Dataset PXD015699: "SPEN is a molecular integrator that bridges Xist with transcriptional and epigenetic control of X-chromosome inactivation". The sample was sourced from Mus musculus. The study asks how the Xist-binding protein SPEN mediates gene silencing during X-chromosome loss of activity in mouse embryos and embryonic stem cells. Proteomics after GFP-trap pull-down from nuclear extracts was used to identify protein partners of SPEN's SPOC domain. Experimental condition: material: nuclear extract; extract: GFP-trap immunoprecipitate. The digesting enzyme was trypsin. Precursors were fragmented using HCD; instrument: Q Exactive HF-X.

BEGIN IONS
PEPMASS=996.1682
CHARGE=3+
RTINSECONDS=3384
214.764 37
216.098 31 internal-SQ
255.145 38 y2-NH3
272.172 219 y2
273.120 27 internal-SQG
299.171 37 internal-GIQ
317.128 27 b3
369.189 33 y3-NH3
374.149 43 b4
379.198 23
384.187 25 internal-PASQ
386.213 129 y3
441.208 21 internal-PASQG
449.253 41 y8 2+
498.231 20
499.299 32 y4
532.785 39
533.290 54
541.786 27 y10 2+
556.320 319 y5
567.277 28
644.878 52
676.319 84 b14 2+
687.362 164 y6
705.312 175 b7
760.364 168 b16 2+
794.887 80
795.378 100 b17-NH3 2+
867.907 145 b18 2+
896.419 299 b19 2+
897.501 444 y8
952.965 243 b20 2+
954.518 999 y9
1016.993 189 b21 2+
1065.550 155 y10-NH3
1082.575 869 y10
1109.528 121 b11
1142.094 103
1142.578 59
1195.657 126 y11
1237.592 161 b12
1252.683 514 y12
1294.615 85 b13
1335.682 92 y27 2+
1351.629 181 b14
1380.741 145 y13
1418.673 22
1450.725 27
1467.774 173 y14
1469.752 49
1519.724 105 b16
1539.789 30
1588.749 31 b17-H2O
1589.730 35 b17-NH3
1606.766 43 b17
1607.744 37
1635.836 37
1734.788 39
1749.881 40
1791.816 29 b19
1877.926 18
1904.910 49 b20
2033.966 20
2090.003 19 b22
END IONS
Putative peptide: GMQGPPHPHGIQGGPASQGIQGPLMGLNPR
Chance of being right: 99%
Modifications: none
Chemical formula: C128H204N42O37S2
Calculated mass: 2985.4814 Da
Explained intensity: 90%
Bonds covered: 19 of 29
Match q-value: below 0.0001
From protein: pre-mRNA 3' end processing protein WDR33 (Wdr33, Q8K4P0)
Location: 747-776
Protein's organism: Mus musculus